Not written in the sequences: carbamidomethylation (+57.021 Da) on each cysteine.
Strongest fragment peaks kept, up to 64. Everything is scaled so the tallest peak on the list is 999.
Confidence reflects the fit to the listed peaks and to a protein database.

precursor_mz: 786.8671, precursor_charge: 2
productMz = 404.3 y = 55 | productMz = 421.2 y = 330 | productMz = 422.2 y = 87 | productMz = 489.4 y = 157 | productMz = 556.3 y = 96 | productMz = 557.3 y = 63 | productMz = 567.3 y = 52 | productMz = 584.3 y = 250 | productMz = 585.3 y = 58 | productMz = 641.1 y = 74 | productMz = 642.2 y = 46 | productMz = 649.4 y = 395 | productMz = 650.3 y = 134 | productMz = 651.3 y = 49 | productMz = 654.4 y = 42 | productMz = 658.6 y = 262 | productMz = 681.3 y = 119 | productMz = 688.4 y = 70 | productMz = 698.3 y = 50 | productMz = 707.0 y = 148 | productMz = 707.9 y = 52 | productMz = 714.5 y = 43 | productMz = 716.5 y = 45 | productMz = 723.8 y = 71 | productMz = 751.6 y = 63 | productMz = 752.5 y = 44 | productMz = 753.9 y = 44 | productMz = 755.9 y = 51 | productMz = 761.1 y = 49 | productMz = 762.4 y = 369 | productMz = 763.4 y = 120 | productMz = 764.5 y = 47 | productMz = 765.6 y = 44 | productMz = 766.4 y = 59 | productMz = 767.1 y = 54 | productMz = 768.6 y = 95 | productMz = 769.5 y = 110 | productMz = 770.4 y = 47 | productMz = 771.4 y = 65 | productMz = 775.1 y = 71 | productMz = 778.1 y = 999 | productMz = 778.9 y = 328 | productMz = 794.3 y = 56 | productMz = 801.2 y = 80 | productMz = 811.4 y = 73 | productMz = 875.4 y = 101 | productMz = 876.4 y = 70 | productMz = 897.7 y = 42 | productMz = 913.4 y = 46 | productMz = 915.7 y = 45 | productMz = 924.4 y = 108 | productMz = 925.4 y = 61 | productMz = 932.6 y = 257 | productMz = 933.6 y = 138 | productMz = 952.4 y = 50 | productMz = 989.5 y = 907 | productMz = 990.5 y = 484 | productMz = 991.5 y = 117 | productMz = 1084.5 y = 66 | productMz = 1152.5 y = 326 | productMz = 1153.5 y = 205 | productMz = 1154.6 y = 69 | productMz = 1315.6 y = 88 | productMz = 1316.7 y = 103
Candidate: CPYYGGLICGGLSR
Posterior probability: 0.99
Modifications: only the fixed ones
Elemental formula: C68H105N19O20S2
Bonds covered: 9 of 13
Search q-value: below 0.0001
Protein: Integrin beta-1 (CGI_10009280, K1QL04)
Position in protein: 105-118
Species: Magallana gigas
Measured neutral mass: 1571.720 Da
Order taken from the database: G10-R14
Peak identities:
489.4: y5
649.4: y6
762.4: y7
875.4: y8
932.6: y9
989.5: y10
1152.5: y11
1315.6: y12
658.6: y12++
707.0: y13++
421.2: b3
584.3: b4
641.1: b5
698.3: b6
811.4: b7
924.4: b8
1084.5: b9
556.3: a4
778.1: parent-H2O++
422.2: b3 iso1
585.3: b4 iso1
650.3: y6 iso1
763.4: y7 iso1
876.4: y8 iso1
925.4: b8 iso1
933.6: y9 iso1
990.5: y10 iso1
1153.5: y11 iso1

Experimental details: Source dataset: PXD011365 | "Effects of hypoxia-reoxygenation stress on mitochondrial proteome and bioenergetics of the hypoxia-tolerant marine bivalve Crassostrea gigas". The sample derives from Magallana gigas. Conditions of this sample: material: gill mitochondria; extract: phosphoprotein-enriched mitochondrial proteins. Digestion enzyme: trypsin. MS2 resolution: low (0.5 m/z tolerance).